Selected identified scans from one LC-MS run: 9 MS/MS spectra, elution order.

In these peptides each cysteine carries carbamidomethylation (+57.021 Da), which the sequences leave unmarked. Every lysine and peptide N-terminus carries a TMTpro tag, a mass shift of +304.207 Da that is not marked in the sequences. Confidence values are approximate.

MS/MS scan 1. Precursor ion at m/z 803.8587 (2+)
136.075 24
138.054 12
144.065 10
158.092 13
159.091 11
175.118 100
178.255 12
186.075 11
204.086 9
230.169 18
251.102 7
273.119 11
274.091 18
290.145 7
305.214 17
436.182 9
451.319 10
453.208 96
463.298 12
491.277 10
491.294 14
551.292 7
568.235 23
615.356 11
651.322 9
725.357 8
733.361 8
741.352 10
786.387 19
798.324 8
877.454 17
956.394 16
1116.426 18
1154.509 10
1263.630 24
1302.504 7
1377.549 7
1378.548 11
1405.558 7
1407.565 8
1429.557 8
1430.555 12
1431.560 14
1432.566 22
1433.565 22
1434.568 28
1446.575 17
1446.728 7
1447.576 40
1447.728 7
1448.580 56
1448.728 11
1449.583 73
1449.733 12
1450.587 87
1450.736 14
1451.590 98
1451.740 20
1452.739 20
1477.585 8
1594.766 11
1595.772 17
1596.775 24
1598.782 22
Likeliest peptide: WCGTTEDYDR
Conf.: 0.99
Other contenders: none
Residues the ladder does not order: G3-T4, T5-E6
Peak assignments: 136.075: immonium Y | 158.092: y1-17 | 159.091: immonium W | 175.118: y1 | 273.119: y2-17 | 290.145: y2 | 305.214: intact tag | 436.182: y3-17 | 453.208: y3 | 463.298: a1 | 491.294: b1 | 568.235: y4 | 651.322: b2 | 798.324: y6 | 956.394: y8 | 1116.426: y9 | 1154.509: b7

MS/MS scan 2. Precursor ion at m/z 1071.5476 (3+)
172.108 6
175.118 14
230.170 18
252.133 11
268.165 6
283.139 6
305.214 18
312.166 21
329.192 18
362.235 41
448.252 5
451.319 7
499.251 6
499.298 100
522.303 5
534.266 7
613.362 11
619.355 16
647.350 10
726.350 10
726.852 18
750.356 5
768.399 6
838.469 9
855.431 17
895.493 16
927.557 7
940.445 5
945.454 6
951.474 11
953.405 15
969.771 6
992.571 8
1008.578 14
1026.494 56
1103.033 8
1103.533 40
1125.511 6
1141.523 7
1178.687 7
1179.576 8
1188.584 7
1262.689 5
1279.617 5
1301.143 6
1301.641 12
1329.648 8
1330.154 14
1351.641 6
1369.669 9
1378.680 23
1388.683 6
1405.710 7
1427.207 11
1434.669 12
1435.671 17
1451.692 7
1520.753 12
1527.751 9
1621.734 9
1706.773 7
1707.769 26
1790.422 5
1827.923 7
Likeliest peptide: GPPGPQGLPGLAGTAGEPGRDGNPGSDGLPGR
Conf.: 0.90
Other contenders: none
Residues the ladder does not order: P2-G4, P5-Q6, P9-E17, P18-R20, G22-N23, P24-D27, G28-L29, P30-G31
Peak assignments: 175.118: y1 | 252.133: internal-PPG | 268.165: internal-GLP | 283.139: internal-GPQ | 305.214: intact tag | 312.166: y3-17 | 329.192: y3 | 362.235: b1 | 499.298: y5 | 534.266: internal-PPGPQG | 613.362: b4 | 726.350: y15^2 | 838.469: b6 | 855.431: y9 | 895.493: b7 | 1008.578: b8 | 1026.494: y11 | 1103.033: y24^2 | 1141.523: y12 | 1179.576: y26-17^2 | 1279.617: y13-18 | 1434.669: y15-17 | 1435.671: y15-17 iso1 | 1451.692: y15

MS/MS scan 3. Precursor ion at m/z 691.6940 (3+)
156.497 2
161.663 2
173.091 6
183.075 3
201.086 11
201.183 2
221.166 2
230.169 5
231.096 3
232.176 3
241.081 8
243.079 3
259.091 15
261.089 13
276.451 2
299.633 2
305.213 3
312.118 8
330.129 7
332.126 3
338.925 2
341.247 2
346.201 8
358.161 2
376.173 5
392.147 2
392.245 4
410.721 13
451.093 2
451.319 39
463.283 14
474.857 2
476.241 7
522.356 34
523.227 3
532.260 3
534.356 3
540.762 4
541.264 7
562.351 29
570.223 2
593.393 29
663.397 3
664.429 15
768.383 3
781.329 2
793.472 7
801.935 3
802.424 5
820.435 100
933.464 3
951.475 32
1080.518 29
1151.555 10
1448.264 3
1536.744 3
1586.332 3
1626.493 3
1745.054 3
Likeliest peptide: SAVEEMEAEEAAAK
Conf.: 0.99
Other contenders: none
Residues the ladder does not order: none
Peak assignments: 173.091: internal-EA-28 | 183.075: internal-EA-18 | 201.086: internal-EA | 231.096: internal-EE-28 | 241.081: internal-EE-18 | 243.079: internal-EM-18 | 259.091: internal-EE | 261.089: internal-EM | 305.213: intact tag | 312.118: internal-EAE-18 | 330.129: internal-EAE | 332.126: internal-MEA | 358.161: internal-VEE | 392.245: b1 | 451.319: y1 | 463.283: b2 | 522.356: y2 | 534.356: a3 | 562.351: b3 | 593.393: y3 | 664.429: y4 | 793.472: y5 | 802.424: b5-18 | 820.435: b5 | 933.464: b6-18 | 951.475: b6 | 1080.518: b7 | 1151.555: b8

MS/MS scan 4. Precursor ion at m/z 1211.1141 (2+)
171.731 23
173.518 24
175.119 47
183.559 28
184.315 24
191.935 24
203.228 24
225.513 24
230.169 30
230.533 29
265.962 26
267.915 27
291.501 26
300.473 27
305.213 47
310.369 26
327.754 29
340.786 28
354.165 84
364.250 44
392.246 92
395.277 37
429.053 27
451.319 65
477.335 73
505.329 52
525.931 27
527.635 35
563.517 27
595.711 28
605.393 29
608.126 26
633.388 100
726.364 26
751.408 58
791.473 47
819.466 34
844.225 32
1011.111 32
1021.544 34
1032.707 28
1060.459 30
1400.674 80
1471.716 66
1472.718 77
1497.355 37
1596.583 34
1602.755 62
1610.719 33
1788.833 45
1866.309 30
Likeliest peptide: SLQWMAGGTFTGEALQYTR
Conf.: 0.90
Other contenders: none
Residues the ladder does not order: G7-E13, A14-T18
Peak assignments: 175.119: y1 | 305.213: intact tag | 364.250: a1 | 392.246: b1 | 477.335: a2 | 505.329: b2 | 605.393: a3 | 633.388: b3 | 751.408: y6 | 791.473: a4 | 819.466: b4 | 1021.544: b6 | 1400.674: y13 | 1471.716: y14 | 1472.718: y14 iso1 | 1602.755: y15 | 1788.833: y16

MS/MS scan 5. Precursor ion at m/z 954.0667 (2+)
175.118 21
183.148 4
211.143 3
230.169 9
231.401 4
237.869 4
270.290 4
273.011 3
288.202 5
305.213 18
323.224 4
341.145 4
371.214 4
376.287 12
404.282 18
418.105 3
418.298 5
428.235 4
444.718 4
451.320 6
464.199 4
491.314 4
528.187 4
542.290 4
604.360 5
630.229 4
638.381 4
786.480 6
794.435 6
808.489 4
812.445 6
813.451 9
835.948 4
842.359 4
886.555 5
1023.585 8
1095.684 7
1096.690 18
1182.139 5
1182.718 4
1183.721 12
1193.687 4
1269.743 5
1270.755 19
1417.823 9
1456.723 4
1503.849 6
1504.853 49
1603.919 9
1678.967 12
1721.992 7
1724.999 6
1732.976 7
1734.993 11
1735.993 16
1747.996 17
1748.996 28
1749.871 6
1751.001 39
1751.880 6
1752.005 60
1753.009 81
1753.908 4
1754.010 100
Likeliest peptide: VSFSSPLVAISGVALR
Conf.: 0.90
Other contenders: none
Residues the ladder does not order: P6-V8, A9-A14
Peak assignments: 175.118: y1 | 288.202: y2 | 305.213: intact tag | 376.287: a1 | 404.282: b1 | 491.314: b2 | 638.381: b3 | 786.480: y8 | 794.435: b5-18 | 812.445: b5 | 1095.684: y11 | 1182.718: y12 | 1269.743: y13 | 1503.849: y15

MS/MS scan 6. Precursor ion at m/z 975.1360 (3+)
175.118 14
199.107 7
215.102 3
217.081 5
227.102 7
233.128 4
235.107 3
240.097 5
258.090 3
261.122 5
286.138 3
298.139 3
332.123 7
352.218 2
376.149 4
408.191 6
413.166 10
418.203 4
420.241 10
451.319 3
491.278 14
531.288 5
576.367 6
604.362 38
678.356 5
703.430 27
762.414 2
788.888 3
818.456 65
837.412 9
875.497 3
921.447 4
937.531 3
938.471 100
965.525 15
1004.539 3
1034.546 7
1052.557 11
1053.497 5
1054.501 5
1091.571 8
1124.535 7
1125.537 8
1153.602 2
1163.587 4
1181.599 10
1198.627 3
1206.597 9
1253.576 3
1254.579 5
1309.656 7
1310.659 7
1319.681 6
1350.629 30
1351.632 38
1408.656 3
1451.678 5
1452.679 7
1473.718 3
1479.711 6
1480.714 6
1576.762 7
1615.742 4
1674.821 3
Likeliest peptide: DALVDFSEQYTPEADPYFIQDR
Conf.: 0.99
Other contenders: none
Residues the ladder does not order: P16-Y17, Q20-D21
Peak assignments: 175.118: y1 | 199.107: internal-TP | 215.102: internal-VD | 217.081: internal-SE | 227.102: internal-PE | 233.128: internal-PY-28 | 235.107: internal-FS | 261.122: internal-PY | 298.139: internal-PEA | 376.149: internal-DPY | 408.191: internal-PYF | 413.166: internal-PEAD | 418.203: y3 | 420.241: b1 | 491.278: b2 | 531.288: y4 | 576.367: a3 | 604.362: b3 | 678.356: y5 | 703.430: b4 | 818.456: b5 | 921.447: y7-17 | 937.531: a6 | 938.471: y7 | 965.525: b6 | 1034.546: b7-18 | 1052.557: b7 | 1053.497: y8 | 1054.501: y8 iso1 | 1124.535: y9 | 1125.537: y9 iso1 | 1153.602: a8 | 1163.587: b8-18 | 1181.599: b8 | 1253.576: y10 | 1309.656: b9 | 1310.659: b9 iso1 | 1350.629: y11 | 1351.632: y11 iso1 | 1451.678: y12 | 1452.679: y12 iso1

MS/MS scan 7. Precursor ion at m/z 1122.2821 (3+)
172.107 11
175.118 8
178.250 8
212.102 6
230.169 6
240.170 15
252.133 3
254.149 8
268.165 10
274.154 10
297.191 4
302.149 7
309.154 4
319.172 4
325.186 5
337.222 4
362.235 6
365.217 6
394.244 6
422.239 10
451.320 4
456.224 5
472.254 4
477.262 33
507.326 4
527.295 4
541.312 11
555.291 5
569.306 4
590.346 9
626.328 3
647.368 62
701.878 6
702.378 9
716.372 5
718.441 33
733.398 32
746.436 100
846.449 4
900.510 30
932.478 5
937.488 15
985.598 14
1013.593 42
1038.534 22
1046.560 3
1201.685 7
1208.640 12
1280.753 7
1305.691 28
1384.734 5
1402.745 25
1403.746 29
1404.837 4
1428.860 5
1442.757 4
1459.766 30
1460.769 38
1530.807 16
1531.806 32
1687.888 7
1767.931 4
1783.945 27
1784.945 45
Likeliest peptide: GDIGVPGIPGLPGFPGVAGPPGITGFPGFIGSR
Conf.: 0.99
Other contenders: none
Residues the ladder does not order: P6-G7, P9-L11, P12-F14, P15-V17, G22-I23, G25-F26, P27-I30, G31-S32
Peak assignments: 175.118: y1 | 252.133: internal-GPP | 254.149: internal-GVP | 268.165: internal-PGI | 302.149: y3-17 | 309.154: internal-GPPG | 319.172: y3 | 325.186: internal-GIPG | 362.235: b1 | 365.217: internal-PGIP | 422.239: internal-PGIPG | 456.224: internal-PGFPG | 472.254: internal-PGFIG | 477.262: b2 | 555.291: internal-PGFPGV | 569.306: internal-PGLPGF | 590.346: b3 | 647.368: b4 | 701.878: y14^2 | 702.378: y14^2 iso1 | 716.372: y7-17 | 718.441: a5 | 733.398: y7 | 746.436: b5 | 900.510: b7 | 937.488: y9 | 985.598: a8 | 1013.593: b8 | 1038.534: y10 | 1208.640: y12 | 1280.753: b11 | 1305.691: y13 | 1384.734: y14-18 | 1402.745: y14 | 1403.746: y14 iso1 | 1459.766: y15 | 1460.769: y15 iso1 | 1530.807: y16 | 1783.945: y19 | 1784.945: y19 iso1

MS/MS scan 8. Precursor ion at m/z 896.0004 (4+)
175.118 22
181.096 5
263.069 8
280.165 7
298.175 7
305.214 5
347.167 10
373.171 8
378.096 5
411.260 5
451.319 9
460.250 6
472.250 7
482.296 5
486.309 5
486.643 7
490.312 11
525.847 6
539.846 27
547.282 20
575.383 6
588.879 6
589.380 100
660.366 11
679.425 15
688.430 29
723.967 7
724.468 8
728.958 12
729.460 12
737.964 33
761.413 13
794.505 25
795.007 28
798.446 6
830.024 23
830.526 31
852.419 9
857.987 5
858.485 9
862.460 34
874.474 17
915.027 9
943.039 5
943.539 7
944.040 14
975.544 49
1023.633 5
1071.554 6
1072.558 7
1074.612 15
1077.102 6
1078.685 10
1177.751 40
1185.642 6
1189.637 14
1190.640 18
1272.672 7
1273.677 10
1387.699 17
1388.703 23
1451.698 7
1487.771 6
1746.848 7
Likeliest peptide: KQNVVPTVLALGSDVDM[Oxidation]DVLTTLSLGDR
Conf.: 0.99
Other contenders: none
Residues the ladder does not order: K1-N3, P6-T7, L11-V15, D16-M17, G26-D27
Peak assignments: 175.118: y1 | 263.069: internal-DM[Oxidation] | 280.165: internal-VPT-18 | 298.175: internal-VPT | 305.214: intact tag | 347.167: y3 | 373.171: internal-LGSD | 378.096: internal-DM[Oxidation]D | 411.260: internal-PTVL | 460.250: y4 | 482.296: internal-PTVLA | 490.312: b3^2 | 539.846: b4^2 | 547.282: y5 | 589.380: b5^2 | 660.366: y6 | 679.425: b7-18^2 | 688.430: b7^2 | 728.958: b8-18^2 | 729.460: b8-18^2 iso1 | 737.964: b8^2 | 761.413: y7 | 794.505: b9^2 | 795.007: b9^2 iso1 | 830.024: b10^2 | 830.526: b10^2 iso1 | 862.460: y8 | 975.544: y9 | 1074.612: y10 | 1078.685: b4 | 1177.751: b5 | 1189.637: y11 | 1190.640: y11 iso1 | 1272.672: y12-64 | 1273.677: y12-64 iso1 | 1387.699: y13-64 | 1388.703: y13-64 iso1 | 1451.698: y13

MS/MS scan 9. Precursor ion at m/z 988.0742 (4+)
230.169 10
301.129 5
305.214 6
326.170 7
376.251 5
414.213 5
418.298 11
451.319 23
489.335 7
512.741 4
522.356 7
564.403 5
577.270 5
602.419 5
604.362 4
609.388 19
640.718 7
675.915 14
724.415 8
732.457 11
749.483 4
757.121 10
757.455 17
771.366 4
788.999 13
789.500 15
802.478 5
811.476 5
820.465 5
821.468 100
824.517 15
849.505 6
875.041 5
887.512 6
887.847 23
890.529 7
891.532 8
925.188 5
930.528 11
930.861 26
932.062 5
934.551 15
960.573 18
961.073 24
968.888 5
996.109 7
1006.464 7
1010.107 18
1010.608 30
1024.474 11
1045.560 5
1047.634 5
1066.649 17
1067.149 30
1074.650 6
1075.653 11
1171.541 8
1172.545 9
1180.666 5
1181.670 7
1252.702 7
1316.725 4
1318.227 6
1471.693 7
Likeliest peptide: AIISNKDILATNGVIHYIDELLIPDSAK
Conf.: 0.99
Other contenders: none
Residues the ladder does not order: S4-D7, I18-D19
Peak assignments: 301.129: internal-HY | 305.214: intact tag | 326.170: internal-IPD | 376.251: b1 | 414.213: internal-IHY | 451.319: y1 | 489.335: b2 | 522.356: y2 | 602.419: b3 | 609.388: y3 | 675.915: b7^2 | 724.415: y4 | 732.457: b8^2 | 757.121: b16^3 | 757.455: b16^3 iso1 | 788.999: b9^2 | 789.500: b9^2 iso1 | 811.476: b17^3 | 821.468: y5 | 824.517: b10^2 | 875.041: b11^2 | 887.512: b19^3 | 930.528: b20^3 | 930.861: b20^3 iso1 | 932.062: b12^2 | 934.551: y6 | 960.573: b13^2 | 961.073: b13^2 iso1 | 1010.107: b14^2 | 1010.608: b14^2 iso1 | 1047.634: y7 | 1066.649: b15^2 | 1067.149: b15^2 iso1

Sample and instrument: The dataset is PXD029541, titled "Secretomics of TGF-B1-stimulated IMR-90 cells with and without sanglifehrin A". The sample under study is from Homo sapiens. Sample conditions: strain: IMR-90; material: lung fibroblast culture supernatant (secretome); method: TMT multiplexed, Orbitrap Fusion Lumos; extract: tryptic peptides. Enzyme used for proteolysis: trypsin.